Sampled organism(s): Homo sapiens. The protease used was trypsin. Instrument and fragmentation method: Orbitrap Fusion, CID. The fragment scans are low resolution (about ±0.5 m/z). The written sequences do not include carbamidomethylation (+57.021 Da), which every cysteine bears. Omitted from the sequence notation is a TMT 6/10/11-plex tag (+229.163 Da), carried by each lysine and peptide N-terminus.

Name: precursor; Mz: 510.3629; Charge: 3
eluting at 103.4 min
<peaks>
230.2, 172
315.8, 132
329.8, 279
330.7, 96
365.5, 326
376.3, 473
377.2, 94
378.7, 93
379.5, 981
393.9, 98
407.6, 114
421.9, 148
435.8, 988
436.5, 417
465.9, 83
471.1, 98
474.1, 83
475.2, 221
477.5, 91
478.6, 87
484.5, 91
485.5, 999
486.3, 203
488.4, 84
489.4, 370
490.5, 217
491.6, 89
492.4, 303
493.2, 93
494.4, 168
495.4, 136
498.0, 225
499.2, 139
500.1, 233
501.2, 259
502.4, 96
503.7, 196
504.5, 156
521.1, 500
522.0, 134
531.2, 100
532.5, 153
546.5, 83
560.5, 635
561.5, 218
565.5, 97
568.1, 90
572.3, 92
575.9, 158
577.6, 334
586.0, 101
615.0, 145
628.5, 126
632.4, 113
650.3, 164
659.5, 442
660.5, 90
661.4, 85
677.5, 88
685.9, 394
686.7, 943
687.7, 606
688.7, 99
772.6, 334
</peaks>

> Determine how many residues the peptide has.
8 amino acid residues.

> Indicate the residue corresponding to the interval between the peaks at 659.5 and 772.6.
Spacing 113.1 -> leucine or isoleucine (L/I), residue mass 113.1.

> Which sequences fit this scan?
KAVLVALK
Estimated probability: 0.99
Lower-ranked matches: none

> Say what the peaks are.
376.3	y1
489.4	y2
560.5	y3
659.5	y4
772.6	y5
436.5	y6 2+
379.5	b3 2+
435.8	b4 2+
485.5	b5 2+
521.1	b6 2+
577.6	b7 2+
377.2	y1 iso1
561.5	y3 iso1
660.5	y4 iso1

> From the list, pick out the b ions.
b3, b4, b5, b6 and b7.